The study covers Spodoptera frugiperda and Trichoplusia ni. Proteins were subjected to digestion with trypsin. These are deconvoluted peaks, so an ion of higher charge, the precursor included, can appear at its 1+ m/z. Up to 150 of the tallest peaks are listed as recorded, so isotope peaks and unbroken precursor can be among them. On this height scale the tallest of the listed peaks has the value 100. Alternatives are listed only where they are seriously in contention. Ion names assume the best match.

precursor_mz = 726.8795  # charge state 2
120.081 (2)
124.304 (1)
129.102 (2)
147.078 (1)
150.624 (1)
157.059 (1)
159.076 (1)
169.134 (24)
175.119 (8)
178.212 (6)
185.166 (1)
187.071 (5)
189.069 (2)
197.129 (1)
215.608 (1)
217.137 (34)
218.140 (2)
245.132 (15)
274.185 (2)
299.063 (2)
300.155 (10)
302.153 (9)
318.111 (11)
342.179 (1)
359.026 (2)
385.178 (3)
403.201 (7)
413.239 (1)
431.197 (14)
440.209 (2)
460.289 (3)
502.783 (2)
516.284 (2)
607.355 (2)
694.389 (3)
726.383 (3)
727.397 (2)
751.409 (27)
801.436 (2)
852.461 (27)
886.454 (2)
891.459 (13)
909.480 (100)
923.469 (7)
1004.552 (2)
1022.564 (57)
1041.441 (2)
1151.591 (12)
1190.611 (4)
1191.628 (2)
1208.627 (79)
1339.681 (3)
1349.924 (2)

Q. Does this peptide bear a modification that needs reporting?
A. No, none.

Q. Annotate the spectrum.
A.
mz,ion
175.119,y1
274.185,y2
460.289,y4
607.355,y5
694.389,y6
751.409,y7
852.461,y8
909.480,y9
1022.564,y10
1151.591,y11
1208.627,y12
1339.681,y13
245.132,b2
302.153,b3
431.197,b4
891.459,y9-H2O
1004.552,y10-H2O
502.783,y10-H2O 2+
1190.611,y12-H2O
217.137,a2
403.201,a4
159.076,GT internal
187.071,GE internal
189.069,MG internal
300.155,GEL internal
318.111,MGE internal
120.081,imm F
218.140,a2 13C

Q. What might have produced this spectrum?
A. LMGELGTGSFSVVR
Conf.: confident, 99%
Alternatives: none close